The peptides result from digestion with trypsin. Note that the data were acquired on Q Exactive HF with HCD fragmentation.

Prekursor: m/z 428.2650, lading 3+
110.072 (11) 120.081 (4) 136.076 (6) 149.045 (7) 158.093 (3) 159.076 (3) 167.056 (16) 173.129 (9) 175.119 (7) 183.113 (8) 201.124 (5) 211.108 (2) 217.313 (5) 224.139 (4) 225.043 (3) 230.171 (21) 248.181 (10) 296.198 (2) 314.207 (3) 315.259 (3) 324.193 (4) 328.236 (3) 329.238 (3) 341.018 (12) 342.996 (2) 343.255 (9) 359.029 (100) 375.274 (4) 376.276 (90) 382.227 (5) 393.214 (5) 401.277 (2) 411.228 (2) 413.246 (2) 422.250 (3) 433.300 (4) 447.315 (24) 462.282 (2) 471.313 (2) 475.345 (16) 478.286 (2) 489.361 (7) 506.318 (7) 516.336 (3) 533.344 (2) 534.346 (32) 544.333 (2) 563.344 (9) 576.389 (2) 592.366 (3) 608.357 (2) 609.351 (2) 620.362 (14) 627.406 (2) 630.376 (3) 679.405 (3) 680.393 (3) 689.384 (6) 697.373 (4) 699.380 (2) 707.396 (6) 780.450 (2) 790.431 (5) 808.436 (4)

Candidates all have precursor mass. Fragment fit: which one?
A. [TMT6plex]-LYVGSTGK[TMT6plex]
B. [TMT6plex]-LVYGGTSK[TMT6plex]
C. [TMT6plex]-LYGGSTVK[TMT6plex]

Candidate C.

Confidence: 99%
Peaks accounted for: 136.076 Y immonium | 230.171 whole tag | 315.259 a1+ | 343.255 b1+ | 376.276 y1+ | 475.345 y2+ | 506.318 b2+ | 563.344 b3+ | 576.389 y3+ | 592.366 a4+ | 620.362 b4+ | 689.384 b5-H2O+ | 707.396 b5+ | 780.450 a6+ | 790.431 b6-H2O+ | 808.436 b6+